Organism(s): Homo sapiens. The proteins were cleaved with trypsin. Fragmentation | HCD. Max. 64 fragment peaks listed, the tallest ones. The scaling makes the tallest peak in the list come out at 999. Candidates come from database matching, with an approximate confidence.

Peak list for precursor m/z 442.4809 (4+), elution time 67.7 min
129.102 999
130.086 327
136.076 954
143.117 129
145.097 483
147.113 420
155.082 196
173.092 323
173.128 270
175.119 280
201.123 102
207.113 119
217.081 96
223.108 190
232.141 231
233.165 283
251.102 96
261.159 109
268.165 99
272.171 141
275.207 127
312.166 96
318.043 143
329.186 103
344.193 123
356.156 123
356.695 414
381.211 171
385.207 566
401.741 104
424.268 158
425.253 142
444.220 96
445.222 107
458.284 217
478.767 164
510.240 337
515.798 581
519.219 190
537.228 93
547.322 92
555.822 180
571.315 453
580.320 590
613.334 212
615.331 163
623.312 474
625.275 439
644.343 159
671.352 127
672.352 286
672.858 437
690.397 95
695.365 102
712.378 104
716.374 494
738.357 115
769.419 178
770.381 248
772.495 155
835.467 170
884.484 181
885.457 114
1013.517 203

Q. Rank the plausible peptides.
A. TAYSGGAEDLERELKK (near certain, 99%)

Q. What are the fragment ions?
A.
ion	m/z
y1	147.113
y2	275.207
y6^2	401.741
y6^3	268.165
y7^2	458.284
y8^2	515.798
y9^2	580.320
y11^2	644.343
y12^2	672.858
y13^2	716.374
b2	173.092
b6	537.228
y1-18	129.102
y1-17	130.086
y9-18^2	571.315
b2-18	155.082
b6-18	519.219
a2	145.097
imm(Y)	136.076

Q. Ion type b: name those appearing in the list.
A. b2 and b6.